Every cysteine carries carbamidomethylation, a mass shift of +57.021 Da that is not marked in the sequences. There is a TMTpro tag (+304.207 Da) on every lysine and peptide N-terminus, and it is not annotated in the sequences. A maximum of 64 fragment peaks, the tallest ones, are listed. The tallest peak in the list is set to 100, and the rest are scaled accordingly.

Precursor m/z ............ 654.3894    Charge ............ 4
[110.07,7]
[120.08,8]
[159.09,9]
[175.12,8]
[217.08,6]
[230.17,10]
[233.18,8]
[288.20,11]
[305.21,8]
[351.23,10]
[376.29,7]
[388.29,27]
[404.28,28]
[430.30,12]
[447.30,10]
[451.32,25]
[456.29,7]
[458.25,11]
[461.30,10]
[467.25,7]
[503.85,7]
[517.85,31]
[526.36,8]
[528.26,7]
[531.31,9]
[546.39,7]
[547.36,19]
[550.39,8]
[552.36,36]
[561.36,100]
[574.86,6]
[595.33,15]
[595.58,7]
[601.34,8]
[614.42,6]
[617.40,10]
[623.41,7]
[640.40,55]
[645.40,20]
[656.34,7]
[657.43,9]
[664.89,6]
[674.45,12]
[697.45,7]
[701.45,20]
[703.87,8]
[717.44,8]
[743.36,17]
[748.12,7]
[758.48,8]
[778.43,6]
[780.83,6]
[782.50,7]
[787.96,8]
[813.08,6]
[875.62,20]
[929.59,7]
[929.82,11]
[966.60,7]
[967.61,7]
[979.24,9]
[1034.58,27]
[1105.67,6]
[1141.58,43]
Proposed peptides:
#1 VPLSVQLKPEVSPTQDIR [fairly confident, 90%]
PTMs: only the fixed ones
Molecular formula: C105[13C]14H202N26[15N]4O34
Share of listed intensity explained: 18%
Bond coverage: 7 of 17
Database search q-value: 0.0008
Taxon: Homo sapiens
Peak assignments:
175.12	y1
288.20	y2
305.21	tag ion
376.29	a1
404.28	b1
458.25	y8^2
614.42	b3
701.45	b4
778.43	y11-18^2
782.50	b5-18
1141.58	y10

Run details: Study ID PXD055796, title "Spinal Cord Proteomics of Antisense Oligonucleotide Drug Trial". The biological source of the sample is Homo sapiens. Recorded for this sample: run type: fraction series; material: spinal cord tissue; extract: high-pH reversed-phase peptide fraction; fraction: 24. The enzyme used for digestion was trypsin. The mass spectrometer used was Orbitrap Astral, with HCD as the fragmentation method.